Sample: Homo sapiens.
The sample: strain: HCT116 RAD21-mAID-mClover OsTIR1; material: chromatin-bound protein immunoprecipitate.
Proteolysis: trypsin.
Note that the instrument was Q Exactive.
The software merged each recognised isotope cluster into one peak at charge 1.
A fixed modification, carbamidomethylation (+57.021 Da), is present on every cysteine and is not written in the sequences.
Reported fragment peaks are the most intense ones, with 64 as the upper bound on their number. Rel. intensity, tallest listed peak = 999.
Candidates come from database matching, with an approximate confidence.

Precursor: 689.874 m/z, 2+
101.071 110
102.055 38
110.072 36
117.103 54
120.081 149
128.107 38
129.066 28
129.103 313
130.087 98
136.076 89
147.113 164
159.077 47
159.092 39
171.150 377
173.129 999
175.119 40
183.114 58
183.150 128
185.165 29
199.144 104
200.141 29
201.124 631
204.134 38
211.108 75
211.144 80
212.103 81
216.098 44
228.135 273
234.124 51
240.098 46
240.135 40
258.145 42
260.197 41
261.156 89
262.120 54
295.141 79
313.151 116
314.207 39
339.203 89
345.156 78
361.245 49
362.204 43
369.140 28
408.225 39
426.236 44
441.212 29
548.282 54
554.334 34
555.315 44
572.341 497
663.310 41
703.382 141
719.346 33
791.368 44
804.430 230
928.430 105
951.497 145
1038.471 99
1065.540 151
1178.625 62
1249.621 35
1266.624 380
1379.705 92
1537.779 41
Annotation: 147.11: y1, 260.20: y2, 361.25: y3, 572.34: y5, 703.38: y6, 804.43: y7, 951.50: y8, 1065.54: y9, 1178.63: y10, 201.12: b2, 314.21: b3, 129.10: y1-H2O, 130.09: y1-NH3, 554.33: y5-H2O, 555.32: y5-NH3, 183.11: b2-H2O, 173.13: a2, 200.14: int IN-CO, 212.10: int PN, 216.10: int NT, 228.14: int IN, 234.12: int NF-CO, 262.12: int NF, 295.14: int PNT-H2O, 313.15: int PNT, 426.24: int PNTI, 120.08: immonium F
What it could be:
- TVINFTMPNTIK 99%
Mods: none
Elemental formula: C62H103N15O18S
Monoisotopic mass: 1377.7326 Da
Explained intensity: 62%
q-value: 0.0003
Protein match: Probable ATP-dependent RNA helicase DDX27 (DDX27, Q96GQ7)
Position in protein: 503-514
Neutral mass: 1377.733 Da
Order not shown by the fragments: T1-V2, P8-N9